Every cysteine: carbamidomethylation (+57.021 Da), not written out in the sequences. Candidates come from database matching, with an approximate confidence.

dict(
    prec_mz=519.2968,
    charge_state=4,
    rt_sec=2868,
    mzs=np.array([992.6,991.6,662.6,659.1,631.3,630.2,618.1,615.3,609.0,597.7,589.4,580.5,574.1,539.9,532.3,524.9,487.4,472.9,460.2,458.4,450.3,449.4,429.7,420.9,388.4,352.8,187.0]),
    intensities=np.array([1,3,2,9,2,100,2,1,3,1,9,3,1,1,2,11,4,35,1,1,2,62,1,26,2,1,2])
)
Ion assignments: nothing assigned
Suggested sequence: no confident match
Neutral mass: 2073.158 Da

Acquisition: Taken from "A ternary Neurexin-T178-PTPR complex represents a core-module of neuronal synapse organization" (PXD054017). Species listed for the study: Mus musculus and Rattus norvegicus. The sample: material: brain membrane fraction; treatment: affinity purification with anti-RTN4R; method: Orbitrap Elite, CID top10. For digestion, trypsin was used. Fragments were measured at unit resolution, so match them within 0.5 m/z.